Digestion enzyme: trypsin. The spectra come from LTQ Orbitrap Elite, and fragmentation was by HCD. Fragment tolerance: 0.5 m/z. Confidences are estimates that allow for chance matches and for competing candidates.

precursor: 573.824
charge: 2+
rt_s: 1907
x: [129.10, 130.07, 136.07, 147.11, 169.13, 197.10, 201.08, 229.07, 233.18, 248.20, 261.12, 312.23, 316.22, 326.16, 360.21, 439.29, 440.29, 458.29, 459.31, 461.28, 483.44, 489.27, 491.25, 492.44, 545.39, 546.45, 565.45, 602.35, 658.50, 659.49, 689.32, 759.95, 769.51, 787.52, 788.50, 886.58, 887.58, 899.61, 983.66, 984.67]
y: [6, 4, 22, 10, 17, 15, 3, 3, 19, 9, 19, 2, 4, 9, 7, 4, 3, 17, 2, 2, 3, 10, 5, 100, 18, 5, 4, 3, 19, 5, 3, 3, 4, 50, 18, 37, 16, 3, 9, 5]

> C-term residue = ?
K = lysine.

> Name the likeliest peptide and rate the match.
1. YPVEISPLTK (99%)

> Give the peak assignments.
y1	147.11
y2	248.20
y4	458.29
y5	545.39
y6	658.50
y7	787.52
y8	886.58
y9	983.66
y9^2	492.44
b2	261.12
b3	360.21
b4	489.27
b5	602.35
b6	689.32
b8	899.61
y1-H2O	129.10
y7-H2O	769.51
y9-H2O^2	483.44
a2	233.18
a4	461.28
y4 isotope	459.31
y5 isotope	546.45
y6 isotope	659.49
y7 isotope	788.50
y8 isotope	887.58
y9 isotope	984.67